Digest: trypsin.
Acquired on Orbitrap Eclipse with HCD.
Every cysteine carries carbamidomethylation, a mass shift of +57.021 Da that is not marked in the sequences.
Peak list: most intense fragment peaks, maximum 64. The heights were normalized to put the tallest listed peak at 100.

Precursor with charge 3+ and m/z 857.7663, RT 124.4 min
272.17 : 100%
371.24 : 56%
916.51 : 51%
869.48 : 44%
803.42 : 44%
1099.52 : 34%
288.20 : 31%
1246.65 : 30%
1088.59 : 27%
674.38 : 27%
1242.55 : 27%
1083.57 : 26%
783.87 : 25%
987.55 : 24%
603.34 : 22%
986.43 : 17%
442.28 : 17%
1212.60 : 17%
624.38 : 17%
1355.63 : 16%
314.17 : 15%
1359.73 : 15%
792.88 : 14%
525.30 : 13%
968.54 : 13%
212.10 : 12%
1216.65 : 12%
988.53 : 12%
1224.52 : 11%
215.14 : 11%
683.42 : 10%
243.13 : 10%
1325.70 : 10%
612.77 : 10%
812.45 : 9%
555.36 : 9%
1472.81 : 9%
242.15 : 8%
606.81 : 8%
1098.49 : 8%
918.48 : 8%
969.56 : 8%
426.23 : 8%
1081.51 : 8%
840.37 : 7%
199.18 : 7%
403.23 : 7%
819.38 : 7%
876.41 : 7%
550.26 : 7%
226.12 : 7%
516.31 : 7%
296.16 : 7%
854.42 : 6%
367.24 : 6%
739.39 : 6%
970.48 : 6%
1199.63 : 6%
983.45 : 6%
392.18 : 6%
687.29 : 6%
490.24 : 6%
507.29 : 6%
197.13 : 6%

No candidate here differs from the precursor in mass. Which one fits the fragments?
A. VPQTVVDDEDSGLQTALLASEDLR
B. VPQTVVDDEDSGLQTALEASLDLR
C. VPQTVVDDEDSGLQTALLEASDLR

VPQTVVDDEDSGLQTALEASLDLR, candidate B.

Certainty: firm
Peak assignments: 197.13 (b2) | 288.20 (y2) | 314.17 (internal VVD) | 403.23 (y3) | 426.23 (b4) | 507.29 (b5-H2O) | 516.31 (y4) | 525.30 (b5) | 603.34 (y5) | 624.38 (b6) | 674.38 (y6) | 739.39 (b7) | 803.42 (y7) | 854.42 (b8) | 916.51 (y8) | 983.45 (b9) | 987.55 (y9) | 1088.59 (y10) | 1098.49 (b10) | 1199.63 (y11-NH3) | 1216.65 (y11) | 1224.52 (b12-H2O) | 1242.55 (b12) | 1355.63 (b13)